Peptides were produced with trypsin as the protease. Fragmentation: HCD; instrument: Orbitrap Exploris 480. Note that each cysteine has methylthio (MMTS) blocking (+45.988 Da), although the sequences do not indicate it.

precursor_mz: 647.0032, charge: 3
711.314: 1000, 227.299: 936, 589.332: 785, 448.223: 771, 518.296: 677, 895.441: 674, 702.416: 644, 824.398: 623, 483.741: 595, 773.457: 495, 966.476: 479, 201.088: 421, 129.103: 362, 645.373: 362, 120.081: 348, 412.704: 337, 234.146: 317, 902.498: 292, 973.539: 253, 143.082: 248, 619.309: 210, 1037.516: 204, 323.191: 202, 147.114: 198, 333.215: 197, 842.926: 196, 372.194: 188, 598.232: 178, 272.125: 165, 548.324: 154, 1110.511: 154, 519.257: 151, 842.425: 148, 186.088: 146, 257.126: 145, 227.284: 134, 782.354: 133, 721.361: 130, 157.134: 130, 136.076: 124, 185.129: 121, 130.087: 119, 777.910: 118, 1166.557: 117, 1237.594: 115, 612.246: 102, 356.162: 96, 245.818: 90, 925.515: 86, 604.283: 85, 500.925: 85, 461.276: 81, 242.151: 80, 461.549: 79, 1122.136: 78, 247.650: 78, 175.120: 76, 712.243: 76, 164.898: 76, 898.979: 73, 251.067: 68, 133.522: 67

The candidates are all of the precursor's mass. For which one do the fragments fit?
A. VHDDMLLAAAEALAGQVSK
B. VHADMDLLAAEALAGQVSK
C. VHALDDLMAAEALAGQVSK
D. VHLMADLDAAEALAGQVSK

A (VHDDMLLAAAEALAGQVSK). Looking at matched b and y ions, we get 23 for A, 20 for B, 19 for C and 19 for D.

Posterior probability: 0.99
Peak identities: y(1)-H2O 129.10 | y(1)-NH3 130.09 | int(AA) 143.08 | y(1) 147.11 | int(LA-CO) 157.13 | int(LA) 185.13 | int(GQ) 186.09 | int(AE) 201.09 | y(2) 234.15 | int(LAG) 242.15 | int(AGQ) 257.13 | int(AAE) 272.13 | y(3) 333.22 | b(6)²⁺ 356.16 | b(7)²⁺ 412.70 | b(8)²⁺ 448.22 | y(4) 461.28 | b(9)²⁺ 483.74 | y(5) 518.30 | b(10)²⁺ 519.26 | y(6) 589.33 | b(5) 598.23 | y(7) 702.42 | b(6) 711.31 | y(8) 773.46 | b(7) 824.40 | b(8) 895.44 | y(9) 902.50 | b(9) 966.48 | y(10) 973.54 | b(10) 1037.52 | b(11) 1166.56 | b(12) 1237.59